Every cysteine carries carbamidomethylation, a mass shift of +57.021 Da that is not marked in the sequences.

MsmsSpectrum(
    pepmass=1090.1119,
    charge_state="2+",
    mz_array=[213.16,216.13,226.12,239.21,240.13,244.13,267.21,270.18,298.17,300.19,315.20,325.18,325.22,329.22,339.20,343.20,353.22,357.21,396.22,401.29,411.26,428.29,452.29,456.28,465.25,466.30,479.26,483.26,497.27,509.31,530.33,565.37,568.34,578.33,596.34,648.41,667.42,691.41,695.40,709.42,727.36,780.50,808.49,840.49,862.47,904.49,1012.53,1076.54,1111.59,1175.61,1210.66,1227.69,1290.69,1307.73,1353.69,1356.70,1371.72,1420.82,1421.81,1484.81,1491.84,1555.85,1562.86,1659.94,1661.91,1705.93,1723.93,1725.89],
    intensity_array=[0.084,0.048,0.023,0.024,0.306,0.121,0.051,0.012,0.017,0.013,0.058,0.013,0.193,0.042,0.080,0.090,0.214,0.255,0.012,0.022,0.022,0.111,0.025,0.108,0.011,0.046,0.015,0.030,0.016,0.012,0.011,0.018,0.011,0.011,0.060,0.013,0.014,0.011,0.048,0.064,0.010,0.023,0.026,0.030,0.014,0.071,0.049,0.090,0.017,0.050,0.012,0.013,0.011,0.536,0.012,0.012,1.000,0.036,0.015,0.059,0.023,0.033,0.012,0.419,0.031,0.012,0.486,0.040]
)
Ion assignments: 401.29 y3+ +LLR, 530.33 y4+ +E, 904.49 y7+ +QM(ox)V, 1076.54 y9+ +GD, 1175.61 y10+ +V, 1371.72 y12+ +PV, 1484.81 y13+ +I, 1555.85 y14+ +A, 1723.93 y16+ +PA, 862.47 y16++, 213.16 b2+ +IV, 300.19 b3+ +S, 357.21 b4+ +G, 456.28 b5+ +V, 695.40 b8+ +PAA, 808.49 b9+ +I, 840.49 y7-CH4SO+, 1012.53 y9-CH4SO+, 1307.73 y12-CH4SO+, 1491.84 y14-CH4SO+, 1659.94 y16-CH4SO+, 1705.93 y16-H2O+, 339.20 b4-H2O+, 329.22 a4+, 428.29 a5+, 667.42 a8+, 780.50 a9+, 226.12 VSG-H2O internal, 240.13 PAA internal, 244.13 VSG internal, 343.20 VSGV internal, 353.22 PAAI internal
Likeliest peptide: IVSGVPAAIPVVGDQM(ox)VELLR [very high]
Modifications: oxidation on M16; Chemical formula: C97H167N25O29S; Calculated monoisotopic mass: 2178.2082 Da; Mass error: +0.5 ppm; Share of listed intensity explained: 81%; Bond coverage: 12 of 20; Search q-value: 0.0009; Stretches of unproven order: I1-V2, P6-A7, P10-V11, G13-D14, Q15-V17, L19-R21

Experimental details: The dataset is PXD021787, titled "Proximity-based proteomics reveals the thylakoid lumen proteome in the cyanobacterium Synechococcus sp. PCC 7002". Species in the dataset: Synechococcus sp. and Picosynechococcus sp. PCC 7002. Conditions of this sample: strain: PCC 7002; material: cells; medium: A+ medium, 37 °C, continuous light; treatment: biotin-phenol 2.5 mM 30 min then H2O2 10 mM 1 min (APEX2 labelling); extract: streptavidin enrichment of biotinylated proteins, on-bead trypsin digest. Protein cleavage by trypsin. Which instrument? Q Exactive HF-X. Peaks come from MaxQuant's processed lists, in which most multiply charged fragments are given as 1+.